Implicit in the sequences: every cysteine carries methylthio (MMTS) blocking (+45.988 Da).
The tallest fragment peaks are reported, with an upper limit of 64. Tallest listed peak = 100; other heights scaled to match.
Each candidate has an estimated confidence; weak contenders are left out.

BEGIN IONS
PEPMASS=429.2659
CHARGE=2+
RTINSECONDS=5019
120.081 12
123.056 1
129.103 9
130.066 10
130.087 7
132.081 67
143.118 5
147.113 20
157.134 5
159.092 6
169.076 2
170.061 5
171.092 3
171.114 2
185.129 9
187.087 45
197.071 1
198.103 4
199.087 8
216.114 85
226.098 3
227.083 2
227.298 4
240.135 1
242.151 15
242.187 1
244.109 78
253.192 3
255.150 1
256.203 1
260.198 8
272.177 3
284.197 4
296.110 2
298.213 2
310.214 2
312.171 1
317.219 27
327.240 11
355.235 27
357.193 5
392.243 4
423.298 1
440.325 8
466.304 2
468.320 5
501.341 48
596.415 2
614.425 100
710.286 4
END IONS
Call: GWLALGIK, probability 0.99
Modifications: none; From protein: ERBB-3 BINDING PROTEIN 1 (EBP1, Q96327); Position in protein: 350-357; Neutral mass: 856.517 Da; Residues whose order the peaks leave open: G1-W2, A4-L5
Fragment assignments: y1+ (147.113) | y2+ (260.198) | y3+ (317.219) | y5+ (501.341) | y6+ (614.425) | b2+ (244.109) | b3+ (357.193) | y1-H2O+ (129.103) | y1-NH3+ (130.087) | y2-H2O+ (242.187) | y7-NH3++ (392.243) | b2-H2O+ (226.098) | a2+ (216.114) | internal LG-CO (143.118) | internal LA-CO (157.134) | internal LG (171.114) | internal LA (185.129) | internal ALG (242.151) | internal LGI (284.197) | internal LAL (298.213) | internal LALG (355.235) | immonium W (159.092)

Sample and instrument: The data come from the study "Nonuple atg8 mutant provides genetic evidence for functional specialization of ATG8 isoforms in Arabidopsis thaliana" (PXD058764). The sample analysed here came from Arabidopsis thaliana. The study tests whether the nine ATG8 isoforms of Arabidopsis thaliana have specialised functions, using a nonuple atg8 mutant complemented with single isoforms. Proximity labelling proteomics (TurboID fused to ATG8A or ATG8H, with TurboID alone as control) in seedlings under nitrogen starvation or control medium identifies isoform-specific interactors. Digest: trypsin. Run on Orbitrap Exploris 480, fragmented with HCD.